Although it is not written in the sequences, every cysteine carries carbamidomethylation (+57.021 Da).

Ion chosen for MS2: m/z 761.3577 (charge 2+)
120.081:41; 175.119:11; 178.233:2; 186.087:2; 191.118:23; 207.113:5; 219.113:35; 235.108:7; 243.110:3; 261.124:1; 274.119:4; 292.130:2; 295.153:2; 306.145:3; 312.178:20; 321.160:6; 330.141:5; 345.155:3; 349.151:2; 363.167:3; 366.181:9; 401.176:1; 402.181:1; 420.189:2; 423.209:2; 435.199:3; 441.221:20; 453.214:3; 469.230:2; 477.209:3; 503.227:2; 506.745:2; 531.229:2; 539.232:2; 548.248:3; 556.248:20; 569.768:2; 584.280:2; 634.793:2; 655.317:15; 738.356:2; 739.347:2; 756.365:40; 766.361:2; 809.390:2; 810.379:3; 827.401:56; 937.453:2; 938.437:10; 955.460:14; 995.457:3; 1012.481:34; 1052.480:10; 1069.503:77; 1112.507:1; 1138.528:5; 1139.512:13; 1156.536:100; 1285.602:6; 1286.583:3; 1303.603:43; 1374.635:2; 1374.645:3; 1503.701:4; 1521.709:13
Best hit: FAFSGGQATVDEHR
Probability correct: 99%
Mods: none
Molecular formula: C66H96N20O22
Calculated mass: 1520.7008 Da
Precursor error: +0.0 ppm
Backbone bonds with an ion: 13 of 13
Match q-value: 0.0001
From protein: Tryptophan--tRNA ligase, cytoplasmic (LOC113498613, A0A7E5W1V2)
Location: 310-323
Order not shown by the fragments: none
Peak annotations: 175.119 = y1, 312.178 = y2, 441.221 = y3, 556.248 = y4, 655.317 = y5, 756.365 = y6, 827.401 = y7, 955.460 = y8, 1012.481 = y9, 506.745 = y9++, 1069.503 = y10, 1156.536 = y11, 1303.603 = y12, 1374.645 = y13, 219.113 = b2, 366.181 = b3, 453.214 = b4, 295.153 = y2-NH3, 423.209 = y3-H2O, 738.356 = y6-H2O, 809.390 = y7-H2O, 810.379 = y7-NH3, 937.453 = y8-H2O, 938.437 = y8-NH3, 469.230 = y8-H2O++, 995.457 = y9-NH3, 1052.480 = y10-NH3, 1138.528 = y11-H2O, 1139.512 = y11-NH3, 569.768 = y11-H2O++, 1285.602 = y12-H2O, 1286.583 = y12-NH3, 435.199 = b4-H2O, 191.118 = a2, 1521.709 = precursor, 186.087 = int(GQ), 207.113 = int(FS-CO), 235.108 = int(FS), 243.110 = int(GGQ), 274.119 = int(FSG-H2O), 292.130 = int(FSG), 306.145 = int(AFS), 330.141 = int(SGGQ), 349.151 = int(FSGG), 363.167 = int(AFSG), 120.081 = Imm-F

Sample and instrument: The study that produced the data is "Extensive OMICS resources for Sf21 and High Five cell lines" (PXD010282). The study covers Spodoptera frugiperda and Trichoplusia ni. The sample was digested using trypsin. Peaks come from MaxQuant's processed lists, in which most multiply charged fragments are given as 1+.